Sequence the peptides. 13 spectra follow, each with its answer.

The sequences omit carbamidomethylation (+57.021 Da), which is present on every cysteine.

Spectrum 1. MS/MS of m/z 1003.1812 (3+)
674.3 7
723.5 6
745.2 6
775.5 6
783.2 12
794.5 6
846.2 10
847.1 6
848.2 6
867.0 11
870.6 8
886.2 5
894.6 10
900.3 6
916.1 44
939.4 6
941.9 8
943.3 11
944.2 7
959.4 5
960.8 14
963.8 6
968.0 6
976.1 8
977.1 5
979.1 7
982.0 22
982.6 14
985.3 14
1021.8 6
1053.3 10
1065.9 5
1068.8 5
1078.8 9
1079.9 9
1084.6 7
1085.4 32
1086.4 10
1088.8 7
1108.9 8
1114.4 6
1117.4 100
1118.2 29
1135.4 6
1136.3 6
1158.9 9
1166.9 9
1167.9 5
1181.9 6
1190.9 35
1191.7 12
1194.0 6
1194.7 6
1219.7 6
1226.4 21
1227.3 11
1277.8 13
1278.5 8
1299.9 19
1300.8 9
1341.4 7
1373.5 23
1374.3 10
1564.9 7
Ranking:
* YVFFAFPHIAINSEGEM[Oxidation]GALSRPGRPK [98%]
Precursor mass error: +1.4 ppm
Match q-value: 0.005
Ions assigned:
775.5	b6
867.0	y24+++
916.1	y25+++
985.3	b17++
1068.8	y20++
1117.4	y21++
1190.9	y22++
1226.4	y23++
1299.9	y24++
1373.5	y25++

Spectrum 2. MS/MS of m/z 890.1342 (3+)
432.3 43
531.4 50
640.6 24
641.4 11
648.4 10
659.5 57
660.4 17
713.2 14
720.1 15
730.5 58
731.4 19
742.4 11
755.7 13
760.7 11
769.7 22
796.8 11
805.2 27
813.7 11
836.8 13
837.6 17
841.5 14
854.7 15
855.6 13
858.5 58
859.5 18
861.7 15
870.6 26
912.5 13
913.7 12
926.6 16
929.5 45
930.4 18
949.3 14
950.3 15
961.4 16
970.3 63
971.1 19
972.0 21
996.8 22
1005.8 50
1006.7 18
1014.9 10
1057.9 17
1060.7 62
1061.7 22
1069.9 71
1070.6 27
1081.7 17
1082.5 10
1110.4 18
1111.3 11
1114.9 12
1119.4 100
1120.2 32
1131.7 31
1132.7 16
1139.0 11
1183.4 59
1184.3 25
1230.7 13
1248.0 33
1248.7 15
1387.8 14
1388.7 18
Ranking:
* VPCKQDILATAGLAVAMAQAQVQER [99%]
Precursor mass error: -1.1 ppm
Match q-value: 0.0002
Ions assigned:
432.3	y3
531.4	y4
659.5	y5
660.4	y5 13C
720.1	b14++
730.5	y6
731.4	y6 13C
760.7	b15-H2O++
769.7	b15++
805.2	b16++
841.5	b7
858.5	y7
859.5	y7 13C
861.7	b17-H2O++
870.6	b17++
912.5	y8-NH3
926.6	a8
929.5	y8
930.4	y8 13C
970.3	b19++
996.8	b20-H2O++
1005.8	b20++
1060.7	y9 or b21-H2O++
1069.9	b21++
1110.4	b22-H2O++
1119.4	b22++
1131.7	y10
1132.7	y10 13C
1183.4	b23++
1230.7	y11
1248.0	b24++

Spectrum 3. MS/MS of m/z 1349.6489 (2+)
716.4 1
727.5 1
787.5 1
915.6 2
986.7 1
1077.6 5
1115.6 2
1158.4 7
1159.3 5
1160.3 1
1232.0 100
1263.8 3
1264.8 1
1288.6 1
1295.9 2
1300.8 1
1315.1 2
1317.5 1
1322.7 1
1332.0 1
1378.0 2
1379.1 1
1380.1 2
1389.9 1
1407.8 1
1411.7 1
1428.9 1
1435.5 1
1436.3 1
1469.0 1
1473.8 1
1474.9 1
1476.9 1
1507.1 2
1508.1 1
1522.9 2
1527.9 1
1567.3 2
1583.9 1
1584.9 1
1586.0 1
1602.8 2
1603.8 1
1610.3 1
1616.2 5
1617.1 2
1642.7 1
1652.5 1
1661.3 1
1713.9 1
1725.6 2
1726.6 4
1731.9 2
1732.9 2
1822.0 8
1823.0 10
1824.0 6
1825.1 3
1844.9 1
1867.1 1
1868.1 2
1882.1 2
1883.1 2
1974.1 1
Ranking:
* GLLEALGAELEEEGGDEAGAAGAADVQR [90%]
Precursor mass error: +3.8 ppm
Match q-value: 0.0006
Ions assigned:
915.6	y10
1602.8	y17
1603.8	y17 13C
1823.0	b19-H2O
1824.0	b19-H2O 13C

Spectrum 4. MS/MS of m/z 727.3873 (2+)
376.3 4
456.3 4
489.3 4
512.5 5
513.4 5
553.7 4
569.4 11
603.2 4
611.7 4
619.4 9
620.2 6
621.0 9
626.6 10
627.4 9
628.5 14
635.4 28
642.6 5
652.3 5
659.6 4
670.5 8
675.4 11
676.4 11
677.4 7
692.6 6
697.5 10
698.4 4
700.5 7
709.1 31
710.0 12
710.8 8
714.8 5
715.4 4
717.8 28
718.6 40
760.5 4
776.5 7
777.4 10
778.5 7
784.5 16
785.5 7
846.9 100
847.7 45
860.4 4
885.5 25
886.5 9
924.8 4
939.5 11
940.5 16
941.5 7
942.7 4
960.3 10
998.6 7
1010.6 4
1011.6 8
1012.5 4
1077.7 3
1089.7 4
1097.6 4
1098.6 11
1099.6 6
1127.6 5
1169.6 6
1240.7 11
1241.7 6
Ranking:
* VVQELTSANFFAK [99%]
Precursor mass error: -0.8 ppm
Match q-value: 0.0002
Ions assigned:
456.3	b4
512.5	y4
569.4	b5
619.4	y11-H2O++
626.6	y5
628.5	y11++
670.5	b6
697.5	y6
698.4	y6 13C
718.6	precursor-H2O++
784.5	y7
785.5	y7 13C
885.5	y8
886.5	y8 13C
998.6	y9
1089.7	b10
1127.6	y10

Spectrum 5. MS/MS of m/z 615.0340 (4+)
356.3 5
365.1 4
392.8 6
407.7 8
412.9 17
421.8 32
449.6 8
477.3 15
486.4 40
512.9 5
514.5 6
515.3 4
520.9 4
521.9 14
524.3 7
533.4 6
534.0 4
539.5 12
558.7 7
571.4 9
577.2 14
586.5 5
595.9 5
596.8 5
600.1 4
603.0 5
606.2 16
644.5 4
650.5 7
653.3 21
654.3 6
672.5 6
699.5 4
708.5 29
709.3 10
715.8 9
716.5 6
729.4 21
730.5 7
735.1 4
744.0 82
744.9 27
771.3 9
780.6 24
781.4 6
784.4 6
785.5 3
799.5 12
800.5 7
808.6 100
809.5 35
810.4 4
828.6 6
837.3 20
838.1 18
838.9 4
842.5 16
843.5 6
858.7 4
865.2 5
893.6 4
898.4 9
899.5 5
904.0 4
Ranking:
* IRTAETGLEAEKMEGGMEDMMK [99%]
Precursor mass error: +0.5 ppm
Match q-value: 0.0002
Ions assigned:
486.4	b9++
521.9	b10++
524.3	y4
571.4	b5
577.2	y15+++ or b11-H2O++
650.5	b12++
653.3	y5
672.5	b6
708.5	y12++
715.8	b13++
729.4	b7
730.5	b7 13C
744.0	y13++
771.3	b21+++ or b14-H2O++
780.6	b14++
784.4	y6
785.5	y6 13C
808.6	y14++
837.3	b16++
842.5	b8
843.5	b8 13C
893.6	y16++
898.4	y8
899.5	y8 13C

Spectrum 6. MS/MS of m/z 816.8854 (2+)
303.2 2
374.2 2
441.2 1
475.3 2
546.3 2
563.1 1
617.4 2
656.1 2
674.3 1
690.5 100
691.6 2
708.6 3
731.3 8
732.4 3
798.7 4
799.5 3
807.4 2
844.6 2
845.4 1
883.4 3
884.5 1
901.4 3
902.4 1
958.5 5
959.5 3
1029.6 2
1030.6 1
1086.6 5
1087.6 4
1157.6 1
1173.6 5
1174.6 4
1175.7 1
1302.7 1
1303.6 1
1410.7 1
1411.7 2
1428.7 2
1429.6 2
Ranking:
* GGSAGAGCGLGGGGARGASR [90%]
Precursor mass error: +1.0 ppm
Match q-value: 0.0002
Ions assigned:
546.3	y5
617.4	y6
731.3	y8
732.4	y8 13C
958.5	y11

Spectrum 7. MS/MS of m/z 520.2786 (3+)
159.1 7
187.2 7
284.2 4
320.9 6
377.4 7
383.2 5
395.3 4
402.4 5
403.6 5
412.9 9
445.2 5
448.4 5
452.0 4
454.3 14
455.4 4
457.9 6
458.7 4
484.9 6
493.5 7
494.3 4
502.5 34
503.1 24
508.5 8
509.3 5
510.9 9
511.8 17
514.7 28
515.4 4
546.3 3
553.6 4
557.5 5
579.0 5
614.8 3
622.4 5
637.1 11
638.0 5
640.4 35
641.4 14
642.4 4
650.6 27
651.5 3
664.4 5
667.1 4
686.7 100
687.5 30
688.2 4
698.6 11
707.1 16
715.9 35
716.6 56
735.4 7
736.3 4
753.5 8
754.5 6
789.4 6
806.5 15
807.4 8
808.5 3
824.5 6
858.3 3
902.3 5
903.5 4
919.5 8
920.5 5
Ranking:
* KMADAFAALWAVHK [99%]
Precursor mass error: +0.9 ppm
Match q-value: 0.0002
Ions assigned:
159.1	W immonium
284.2	y2
383.2	y3
412.9	y7++
448.4	y8++
454.3	y4
455.4	y4 13C
514.7	precursor-H2O+++
557.5	y10++
622.4	y5-H2O
640.4	y5
641.4	y5 13C
650.6	y12++
664.4	b6
707.1	b13++ or y13-H2O++
715.9	y13++
735.4	b7
736.3	b7 13C
753.5	y6
806.5	b8
807.4	b8 13C
824.5	y7
919.5	b9
920.5	b9 13C

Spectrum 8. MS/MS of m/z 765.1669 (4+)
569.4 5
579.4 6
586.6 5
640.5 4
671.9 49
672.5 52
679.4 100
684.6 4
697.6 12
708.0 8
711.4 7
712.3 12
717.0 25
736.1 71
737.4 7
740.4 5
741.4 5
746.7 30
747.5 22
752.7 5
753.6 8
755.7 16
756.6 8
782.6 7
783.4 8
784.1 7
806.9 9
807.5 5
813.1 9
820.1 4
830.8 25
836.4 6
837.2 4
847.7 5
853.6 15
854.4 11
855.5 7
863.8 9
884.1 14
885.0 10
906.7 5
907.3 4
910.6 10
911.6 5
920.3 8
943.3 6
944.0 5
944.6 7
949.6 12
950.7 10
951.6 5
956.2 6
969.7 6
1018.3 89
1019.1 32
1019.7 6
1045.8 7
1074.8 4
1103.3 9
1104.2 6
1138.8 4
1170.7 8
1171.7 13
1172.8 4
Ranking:
* VLQEVAAAAGLPVDVSSAASIHNGLNELRR [90%]
Precursor mass error: +0.6 ppm
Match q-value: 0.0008
Ions assigned:
569.4	b5
640.5	b6
679.4	y19+++
711.4	b7
736.1	y21+++
783.4	y6-NH3 or y23+++
806.9	y24+++
813.1	y15++
830.8	y25+++ or b18-H2O++
836.4	b9-NH3
853.6	b9
863.8	y26+++
910.6	b10
911.6	b10 13C
969.7	y18++
1018.3	y19++
1074.8	y20++
1103.3	y21++
1138.8	y22++

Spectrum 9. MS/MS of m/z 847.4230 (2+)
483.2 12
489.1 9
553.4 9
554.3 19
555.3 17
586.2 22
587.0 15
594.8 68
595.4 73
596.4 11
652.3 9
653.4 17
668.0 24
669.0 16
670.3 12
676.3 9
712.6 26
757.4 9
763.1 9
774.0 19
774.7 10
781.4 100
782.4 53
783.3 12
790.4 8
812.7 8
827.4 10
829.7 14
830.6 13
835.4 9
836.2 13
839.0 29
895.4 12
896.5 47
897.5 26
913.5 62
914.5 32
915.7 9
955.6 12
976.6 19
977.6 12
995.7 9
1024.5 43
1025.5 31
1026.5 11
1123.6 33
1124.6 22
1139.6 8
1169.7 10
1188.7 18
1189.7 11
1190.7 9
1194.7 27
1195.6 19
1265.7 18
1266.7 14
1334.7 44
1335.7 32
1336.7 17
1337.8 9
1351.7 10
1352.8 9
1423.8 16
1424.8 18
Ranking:
* NGVSAAAVKDPESYSAK [99%]
Precursor mass error: -0.3 ppm
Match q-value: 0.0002
Ions assigned:
483.2	b6-NH3
553.4	b7-H2O or y10-H2O++
554.3	b7-NH3
555.3	y5
652.3	b8-H2O
653.4	b8-NH3
670.3	b8
712.6	y14++
781.4	y7
782.4	y7 13C
790.4	y16++
895.4	b10-H2O
896.5	y8
897.5	y8 13C
913.5	b10
914.5	b10 13C
1024.5	y9
1025.5	y9 13C
1123.6	y10
1124.6	y10 13C
1139.6	b12
1194.7	y11
1195.6	y11 13C
1265.7	y12
1266.7	y12 13C
1336.7	y13
1337.8	y13 13C
1423.8	y14

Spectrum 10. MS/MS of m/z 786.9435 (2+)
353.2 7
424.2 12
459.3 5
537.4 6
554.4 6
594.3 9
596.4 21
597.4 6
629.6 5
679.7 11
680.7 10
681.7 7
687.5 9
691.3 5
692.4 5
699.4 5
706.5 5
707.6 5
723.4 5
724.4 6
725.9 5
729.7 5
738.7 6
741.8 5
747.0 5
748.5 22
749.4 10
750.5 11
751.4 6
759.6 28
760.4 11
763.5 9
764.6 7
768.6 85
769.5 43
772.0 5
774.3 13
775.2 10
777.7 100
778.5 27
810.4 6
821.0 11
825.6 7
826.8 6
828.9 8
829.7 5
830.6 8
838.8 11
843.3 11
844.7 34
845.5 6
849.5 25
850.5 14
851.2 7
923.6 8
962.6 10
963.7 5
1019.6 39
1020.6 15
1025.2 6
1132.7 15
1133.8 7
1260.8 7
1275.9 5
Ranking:
* QALGALGLTGTMALQK [99%]
Precursor mass error: +1.2 ppm
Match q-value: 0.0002
Ions assigned:
353.2	b4-NH3
424.2	b5-NH3
459.3	y4
537.4	b6-NH3
554.4	b6
594.3	b7-NH3
687.5	y14++
691.3	y6
706.5	b8-H2O
707.6	b8-NH3
724.4	b8
748.5	y7
749.4	y7 13C
777.7	precursor-H2O++
825.6	b9
849.5	y8
850.5	y8 13C
962.6	y9
963.7	y9 13C
1019.6	y10
1020.6	y10 13C
1132.7	y11
1133.8	y11 13C
1260.8	y13

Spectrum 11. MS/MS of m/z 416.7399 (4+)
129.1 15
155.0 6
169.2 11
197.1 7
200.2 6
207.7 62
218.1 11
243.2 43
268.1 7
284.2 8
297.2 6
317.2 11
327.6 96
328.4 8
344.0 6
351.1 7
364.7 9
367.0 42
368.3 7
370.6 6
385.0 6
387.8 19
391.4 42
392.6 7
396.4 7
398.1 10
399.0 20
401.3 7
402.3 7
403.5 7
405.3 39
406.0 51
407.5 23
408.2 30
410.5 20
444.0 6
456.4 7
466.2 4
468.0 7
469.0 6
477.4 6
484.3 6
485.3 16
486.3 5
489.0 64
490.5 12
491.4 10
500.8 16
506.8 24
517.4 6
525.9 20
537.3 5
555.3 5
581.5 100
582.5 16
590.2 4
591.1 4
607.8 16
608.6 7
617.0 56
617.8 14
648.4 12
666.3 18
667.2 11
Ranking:
* EAPKEEAKPAKAPVAK [99%]
Precursor mass error: +0.0 ppm
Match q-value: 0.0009
Ions assigned:
129.1	y1-H2O
200.2	y2-H2O
207.7	y4++
218.1	y2
243.2	y5++
317.2	y3
327.6	y10+++ or b9+++
391.4	y8++
485.3	y5
486.3	y5 13C
489.0	y14+++
537.3	b5-H2O
581.5	b11-H2O++
617.0	b12-H2O++
666.3	b6-H2O or y7-H2O

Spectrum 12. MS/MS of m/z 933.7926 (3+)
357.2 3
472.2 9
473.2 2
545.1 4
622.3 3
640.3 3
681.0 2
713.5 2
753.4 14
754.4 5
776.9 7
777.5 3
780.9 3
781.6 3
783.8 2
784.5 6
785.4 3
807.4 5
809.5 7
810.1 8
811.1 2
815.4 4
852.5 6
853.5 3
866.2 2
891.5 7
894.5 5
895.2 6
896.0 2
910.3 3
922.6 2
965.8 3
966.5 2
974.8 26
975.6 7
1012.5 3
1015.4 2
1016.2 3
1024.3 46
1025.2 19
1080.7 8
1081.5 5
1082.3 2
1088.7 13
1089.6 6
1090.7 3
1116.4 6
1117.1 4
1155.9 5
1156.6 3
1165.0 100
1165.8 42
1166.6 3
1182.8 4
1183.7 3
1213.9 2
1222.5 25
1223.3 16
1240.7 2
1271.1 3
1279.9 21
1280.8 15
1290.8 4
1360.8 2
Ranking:
* AGLDDPAIVCGIGSINGTPFMMIGHQK [99%]
Precursor mass error: +0.2 ppm
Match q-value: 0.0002
Ions assigned:
472.2	b5
473.2	b5 13C
622.3	b7-H2O
640.3	b7
713.5	y6
753.4	b8
754.4	b8 13C
780.9	y14++
852.5	b9
853.5	b9 13C
866.2	y16++
894.5	y17++
974.8	y18++
1012.5	b10
1024.3	y19++
1080.7	y20++
1088.7	y9
1089.6	y9 13C
1116.4	y21++
1165.0	y22++
1182.8	b12
1183.7	b12 13C
1222.5	y23++
1279.9	y24++
1360.8	y12

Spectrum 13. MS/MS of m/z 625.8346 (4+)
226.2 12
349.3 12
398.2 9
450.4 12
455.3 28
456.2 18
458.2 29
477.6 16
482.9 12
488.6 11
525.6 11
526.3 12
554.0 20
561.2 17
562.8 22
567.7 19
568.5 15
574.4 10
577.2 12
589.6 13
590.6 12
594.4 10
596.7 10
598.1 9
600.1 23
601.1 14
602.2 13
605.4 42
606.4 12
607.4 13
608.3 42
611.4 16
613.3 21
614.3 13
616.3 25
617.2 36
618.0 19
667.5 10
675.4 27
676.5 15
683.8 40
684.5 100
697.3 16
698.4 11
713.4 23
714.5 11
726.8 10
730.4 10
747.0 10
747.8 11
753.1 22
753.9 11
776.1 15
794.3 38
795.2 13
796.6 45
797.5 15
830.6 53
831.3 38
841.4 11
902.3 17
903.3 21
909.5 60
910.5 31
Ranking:
* TRGVGELKPGENQPQPDPEKVPK [90%]
Precursor mass error: +0.5 ppm
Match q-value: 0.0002
Ions assigned:
562.8	b11++
600.1	b6 or y5
683.8	b13++
697.3	y6
713.4	b7
714.5	b7 13C
753.1	y13++ or b21+++
796.6	b15++
830.6	y15++
841.4	b8
902.3	b17++
909.5	y8
910.5	y8 13C

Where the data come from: The specimen is from Chlamydomonas reinhardtii. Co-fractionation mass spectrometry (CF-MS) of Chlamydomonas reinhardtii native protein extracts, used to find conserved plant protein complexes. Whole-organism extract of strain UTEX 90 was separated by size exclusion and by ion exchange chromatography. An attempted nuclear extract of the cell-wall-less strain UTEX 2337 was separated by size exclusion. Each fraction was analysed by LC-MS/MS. Digested with trypsin. The fragment scans are low resolution (about ±0.5 m/z).